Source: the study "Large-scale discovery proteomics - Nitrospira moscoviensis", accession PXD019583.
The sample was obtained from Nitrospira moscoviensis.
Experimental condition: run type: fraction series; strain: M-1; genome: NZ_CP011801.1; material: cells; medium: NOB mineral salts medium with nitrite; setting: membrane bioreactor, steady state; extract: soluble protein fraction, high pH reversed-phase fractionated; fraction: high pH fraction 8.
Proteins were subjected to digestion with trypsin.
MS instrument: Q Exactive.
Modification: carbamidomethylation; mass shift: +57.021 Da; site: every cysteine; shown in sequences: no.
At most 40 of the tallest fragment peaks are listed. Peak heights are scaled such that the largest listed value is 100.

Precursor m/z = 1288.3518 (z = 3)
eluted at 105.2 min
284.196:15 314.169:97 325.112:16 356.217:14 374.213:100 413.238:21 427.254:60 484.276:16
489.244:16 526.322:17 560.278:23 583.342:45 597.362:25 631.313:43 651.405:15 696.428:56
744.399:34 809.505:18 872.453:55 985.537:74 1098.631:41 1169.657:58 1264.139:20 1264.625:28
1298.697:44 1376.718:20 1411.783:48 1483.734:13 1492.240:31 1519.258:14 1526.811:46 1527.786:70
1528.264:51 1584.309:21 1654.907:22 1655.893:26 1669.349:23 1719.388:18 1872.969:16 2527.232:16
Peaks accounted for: 374.21 -> y3, 489.24 -> y4, 560.28 -> y5, 631.31 -> y6, 744.40 -> y7, 872.45 -> y8, 985.54 -> y9, 1098.63 -> y10, 1169.66 -> y11, 1298.70 -> y12, 1411.78 -> y13, 1526.81 -> y14, 1654.91 -> y15, 1872.97 -> y17, 2527.23 -> y23, 1264.14 -> y23^2+, 1376.72 -> y25^2+, 1492.24 -> y28^2+, 1527.79 -> y29^2+, 1584.31 -> y30^2+, 1669.35 -> y32^2+, 314.17 -> b3, 427.25 -> b4, 526.32 -> b5, 583.34 -> b6, 696.43 -> b7, 809.51 -> b8, 1483.73 -> y28-NH3^2+, 1519.26 -> y29-NH3^2+, 284.20 -> GLL internal, 356.22 -> LEL internal
ID: ALELVGLLAGSSPKPADEIESMKDLEALLQLAADAQR
Assignment confidence: 99%
Chemical formula: C168H284N44O57S
Theoretical neutral mass: 3862.0398 Da
Precursor error: -1.6 ppm
Intensity explained: 84%
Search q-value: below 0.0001
From protein: Uncharacterized protein (NITMOv2_4574, A0A0K2GK18)
Position in protein: 62-98
Order not shown by the fragments: A1-E3, G10-S12, P13-K14, P15-E20, S21-M22, A35-R37